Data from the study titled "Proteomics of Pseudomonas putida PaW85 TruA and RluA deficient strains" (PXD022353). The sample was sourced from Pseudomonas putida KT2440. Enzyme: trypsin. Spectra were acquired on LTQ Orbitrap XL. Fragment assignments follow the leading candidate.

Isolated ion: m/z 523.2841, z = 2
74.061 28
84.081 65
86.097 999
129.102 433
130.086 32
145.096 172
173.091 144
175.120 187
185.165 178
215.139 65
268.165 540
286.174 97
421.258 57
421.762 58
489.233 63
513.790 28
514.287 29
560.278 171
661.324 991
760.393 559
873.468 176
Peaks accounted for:
* 175.120 = y(1)
* 489.233 = y(4)
* 560.278 = y(5)
* 661.324 = y(6)
* 760.393 = y(7)
* 873.468 = y(8)
* 173.091 = b(2)
* 286.174 = b(3)
* 268.165 = b(3)-H2O
* 145.096 = a(2)
* 514.287 = prec-H2O^2+
* 215.139 = int. TL
* 74.061 = imm. T
* 86.097 = imm. L/I
Ranking:
1) ATLVTAQGER 50%
2) ATIVTAQGER 50%
Mass alone cannot separate the I and L versions.
Measured neutral mass: 1044.554 Da